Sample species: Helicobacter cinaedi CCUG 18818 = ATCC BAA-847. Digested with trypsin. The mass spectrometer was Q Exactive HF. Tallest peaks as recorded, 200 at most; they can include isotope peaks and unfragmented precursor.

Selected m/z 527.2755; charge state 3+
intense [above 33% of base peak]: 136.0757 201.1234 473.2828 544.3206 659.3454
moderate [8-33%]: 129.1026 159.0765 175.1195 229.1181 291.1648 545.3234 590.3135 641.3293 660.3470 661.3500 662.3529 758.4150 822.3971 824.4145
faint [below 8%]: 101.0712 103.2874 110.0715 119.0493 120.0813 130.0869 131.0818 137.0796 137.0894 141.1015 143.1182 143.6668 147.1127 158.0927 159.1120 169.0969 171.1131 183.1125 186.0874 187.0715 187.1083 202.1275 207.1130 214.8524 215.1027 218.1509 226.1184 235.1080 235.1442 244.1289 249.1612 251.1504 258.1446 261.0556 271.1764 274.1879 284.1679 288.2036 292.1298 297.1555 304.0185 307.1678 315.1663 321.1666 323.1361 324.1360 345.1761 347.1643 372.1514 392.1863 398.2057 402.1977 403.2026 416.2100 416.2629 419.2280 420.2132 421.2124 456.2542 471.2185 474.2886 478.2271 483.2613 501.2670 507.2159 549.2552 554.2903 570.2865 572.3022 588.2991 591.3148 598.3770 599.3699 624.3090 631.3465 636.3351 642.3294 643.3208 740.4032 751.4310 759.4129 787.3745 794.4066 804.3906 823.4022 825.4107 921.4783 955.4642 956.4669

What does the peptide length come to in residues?
It has 15 residues.

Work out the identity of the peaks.
175.1195 = y1 +R, 288.2036 = y2 +L, 416.2629 = y3 +Q, 473.2828 = y4 +G, 544.3206 = y5 +A, 758.4150 = y7 +VD, 244.1289 = b2 +DK, 345.1761 = b3 +T, 402.1977 = b4 +G, 501.2670 = b5 +V, 588.2991 = b6 +S, 822.3971 = b8 +AY, 921.4783 = b9 +V, 158.0927 = y1-NH3, 271.1764 = y2-NH3, 456.2542 = y4-NH3, 740.4032 = y7-H2O, 226.1184 = b2-H2O, 483.2613 = b5-H2O, 570.2865 = b6-H2O, 641.3293 = b7-H2O, 321.1666 = b7-H2O++, 804.3906 = b8-H2O, 794.4066 = a8, 131.0818 = int. TG-CO, 159.0765 = int. TG, 159.1120 = int. VS-CO, 169.0969 = int. VS-H2O, 186.0874 = int. GQ, 187.0715 = int. DA, 187.1083 = int. VS, 207.1130 = int. AY-CO, 215.1027 = int. VD, 235.1080 = int. AY, 258.1446 = int. TGV, 315.1663 = int. GVSA, 372.1514 = int. DAGQ, 101.0712 = Q immonium, 136.0757 = Y immonium, 137.0796 = Y immonium M+1, 403.2026 = b4 M+1, 474.2886 = y4 M+1, 545.3234 = y5 M+1, 642.3294 = b7-H2O M+1, 759.4129 = y7 M+1, 823.4022 = b8 M+1

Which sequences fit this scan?
DKTGVSAYVDAGQLR (99%)

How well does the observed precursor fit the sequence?
We calculate m/z 527.2740, so the error is +2.8 ppm.

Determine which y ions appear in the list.
y1, y2, y3, y4, y5 and y7.